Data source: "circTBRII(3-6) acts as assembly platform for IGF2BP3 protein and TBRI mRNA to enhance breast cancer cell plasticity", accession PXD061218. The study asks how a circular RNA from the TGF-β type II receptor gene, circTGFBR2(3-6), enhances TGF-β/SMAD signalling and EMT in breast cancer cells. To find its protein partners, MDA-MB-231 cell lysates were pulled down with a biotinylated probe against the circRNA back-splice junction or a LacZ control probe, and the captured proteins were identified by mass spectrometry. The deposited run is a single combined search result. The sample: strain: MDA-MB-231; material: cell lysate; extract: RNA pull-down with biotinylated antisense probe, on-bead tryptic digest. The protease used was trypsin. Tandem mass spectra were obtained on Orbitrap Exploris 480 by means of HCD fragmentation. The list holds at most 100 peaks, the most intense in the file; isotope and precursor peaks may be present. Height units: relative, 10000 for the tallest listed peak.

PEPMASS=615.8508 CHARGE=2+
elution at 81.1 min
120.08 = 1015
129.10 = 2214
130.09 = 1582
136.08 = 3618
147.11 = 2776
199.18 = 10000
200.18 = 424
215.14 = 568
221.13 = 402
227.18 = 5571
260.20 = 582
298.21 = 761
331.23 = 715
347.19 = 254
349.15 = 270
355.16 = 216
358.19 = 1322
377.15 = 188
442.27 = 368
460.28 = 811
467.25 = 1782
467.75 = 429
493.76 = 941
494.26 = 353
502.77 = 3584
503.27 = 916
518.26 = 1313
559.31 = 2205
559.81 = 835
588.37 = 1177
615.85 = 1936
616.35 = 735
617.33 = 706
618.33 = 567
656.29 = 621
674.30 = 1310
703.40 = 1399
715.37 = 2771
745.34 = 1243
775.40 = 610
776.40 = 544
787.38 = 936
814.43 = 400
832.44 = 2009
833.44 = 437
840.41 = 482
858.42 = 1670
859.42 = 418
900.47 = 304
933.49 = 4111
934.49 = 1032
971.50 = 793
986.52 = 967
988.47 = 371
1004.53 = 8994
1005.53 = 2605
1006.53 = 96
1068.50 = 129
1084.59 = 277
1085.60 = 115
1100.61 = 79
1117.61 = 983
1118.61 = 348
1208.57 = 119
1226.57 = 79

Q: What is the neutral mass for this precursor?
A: 1229.687 Da; that is (m/z − 1.00728) times 2.

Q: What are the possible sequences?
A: LLATEDKEALK (firm, 99%)

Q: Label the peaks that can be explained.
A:
y1-H2O	129.10
y1-NH3	130.09
y1	147.11
a2	199.18
a2 isotope	200.18
b2	227.18
y2	260.20
b3	298.21
y3	331.23
y4-H2O	442.27
y4	460.28
y8^2	467.25
y8^2 isotope	467.75
y9-H2O^2	493.76
y9-H2O^2 isotope	494.26
y9^2	502.77
y9^2 isotope	503.27
y10^2	559.31
y10^2 isotope	559.81
y5	588.37
p^2	615.85
p^2 isotope	616.35
y6	703.40
y7-H2O	814.43
y7	832.44
y7 isotope	833.44
b8	900.47
y8	933.49
y8 isotope	934.49
b9	971.50
y9-H2O	986.52
y9	1004.53
y9 isotope	1005.53
y9 2nd isotope	1006.53
b10	1084.59
b10 isotope	1085.60
y10	1117.61
y10 isotope	1118.61